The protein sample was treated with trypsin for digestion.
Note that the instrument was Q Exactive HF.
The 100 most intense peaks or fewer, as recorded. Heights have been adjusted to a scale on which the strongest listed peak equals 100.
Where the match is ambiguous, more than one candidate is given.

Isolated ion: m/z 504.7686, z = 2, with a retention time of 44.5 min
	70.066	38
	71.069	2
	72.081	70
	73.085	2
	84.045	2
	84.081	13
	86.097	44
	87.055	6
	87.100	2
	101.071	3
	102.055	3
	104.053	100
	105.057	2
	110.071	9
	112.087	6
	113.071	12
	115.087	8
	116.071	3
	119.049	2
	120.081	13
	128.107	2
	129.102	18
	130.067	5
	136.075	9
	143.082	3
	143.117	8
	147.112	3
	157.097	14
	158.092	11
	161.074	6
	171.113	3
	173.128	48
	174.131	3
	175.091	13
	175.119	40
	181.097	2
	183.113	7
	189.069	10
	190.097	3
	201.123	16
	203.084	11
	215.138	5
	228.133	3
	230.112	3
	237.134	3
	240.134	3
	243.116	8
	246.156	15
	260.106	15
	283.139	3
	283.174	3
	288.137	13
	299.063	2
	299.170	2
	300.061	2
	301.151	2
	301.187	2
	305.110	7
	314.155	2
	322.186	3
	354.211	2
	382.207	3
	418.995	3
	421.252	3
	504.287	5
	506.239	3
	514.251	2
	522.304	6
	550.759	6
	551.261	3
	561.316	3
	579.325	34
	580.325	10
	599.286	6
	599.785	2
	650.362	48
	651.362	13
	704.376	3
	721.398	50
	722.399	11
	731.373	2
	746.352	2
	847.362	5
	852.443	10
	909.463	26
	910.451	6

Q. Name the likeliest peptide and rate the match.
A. VGMAAGTVFR, 0.99

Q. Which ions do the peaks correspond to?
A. 104.053 imm M; 72.081 imm V; 721.398 y7; 650.362 y6; 173.128 int. TV-CO; 175.119 y1; 579.325 y5; 909.463 y9; 129.102 a2; 201.123 int. TV; 260.106 int. GMA; 157.097 b2; 120.081 imm F; 651.362 y6 iso1; 288.137 b3; 175.091 int. MA-CO; 203.084 int. MA; 722.399 y7 iso1; 158.092 y1-NH3; 189.069 int. GM; 852.443 y8; 580.325 y5 iso1; 115.087 int. AA-CO; 183.113 int. TV-H2O; 112.087 imm R-NH3; 161.074 int. GM-CO; 522.304 y4; 230.112 int. AGT; 421.252 y3; 704.376 y7-NH3; 143.082 int. AA; 561.316 y5-H2O; 322.186 y2; 174.131 int. TV-CO iso1; 301.151 int. AAGT; 105.057 imm M iso1; 73.085 imm V iso1

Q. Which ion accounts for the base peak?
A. m/z 104.053 is labelled imm M, which refers to the immonium ion of methionine.